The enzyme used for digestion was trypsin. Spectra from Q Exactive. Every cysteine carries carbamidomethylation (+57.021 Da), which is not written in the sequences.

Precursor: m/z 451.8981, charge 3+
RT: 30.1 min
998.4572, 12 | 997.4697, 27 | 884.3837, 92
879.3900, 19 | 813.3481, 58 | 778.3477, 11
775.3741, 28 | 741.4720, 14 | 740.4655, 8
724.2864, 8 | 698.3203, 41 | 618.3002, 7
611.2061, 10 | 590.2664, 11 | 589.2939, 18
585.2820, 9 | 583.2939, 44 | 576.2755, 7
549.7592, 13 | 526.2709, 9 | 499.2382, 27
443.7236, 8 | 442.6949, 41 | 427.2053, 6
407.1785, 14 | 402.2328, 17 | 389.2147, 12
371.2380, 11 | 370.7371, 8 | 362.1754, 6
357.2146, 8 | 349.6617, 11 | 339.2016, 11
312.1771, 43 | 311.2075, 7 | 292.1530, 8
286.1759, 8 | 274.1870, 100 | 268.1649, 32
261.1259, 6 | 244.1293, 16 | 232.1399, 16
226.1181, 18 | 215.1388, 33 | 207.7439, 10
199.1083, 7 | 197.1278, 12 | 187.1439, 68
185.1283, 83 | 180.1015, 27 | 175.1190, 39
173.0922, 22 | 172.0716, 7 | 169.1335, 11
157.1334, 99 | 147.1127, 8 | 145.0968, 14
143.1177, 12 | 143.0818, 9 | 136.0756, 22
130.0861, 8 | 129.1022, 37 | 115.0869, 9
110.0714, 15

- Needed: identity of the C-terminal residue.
  It is arginine (R).

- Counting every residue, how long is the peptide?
  Residues: 13.

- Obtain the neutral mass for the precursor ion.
  Take the m/z, subtract 1.00728, multiply what remains by 3, and you get 1352.672 Da.

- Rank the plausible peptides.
  LAATLADDGHDVR [99%]

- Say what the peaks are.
  110.0714 (imm H) | 115.0869 (internal-AA-CO) | 143.0818 (internal-AA) | 145.0968 (internal-AT-CO) | 157.1334 (a2) | 173.0922 (internal-AT) | 175.1190 (y1) | 185.1283 (b2) | 187.1439 (internal-TL-CO) | 197.1278 (internal-TL-H2O) | 215.1388 (internal-TL) | 226.1181 (internal-AAT-H2O) | 244.1293 (internal-AAT) | 268.1649 (internal-ATL-H2O) | 274.1870 (y2) | 286.1759 (internal-ATL) | 292.1530 (y5²⁺) | 339.2016 (b4-H2O) | 349.6617 (y6²⁺) | 357.2146 (b4) | 389.2147 (y3) | 407.1785 (y7²⁺) | 442.6949 (y8²⁺) | 499.2382 (y9²⁺) | 526.2709 (y4) | 549.7592 (y10²⁺) | 576.2755 (y11-H2O²⁺) | 583.2939 (y5) | 585.2820 (y11²⁺) | 698.3203 (y6) | 813.3481 (y7) | 884.3837 (y8) | 997.4697 (y9)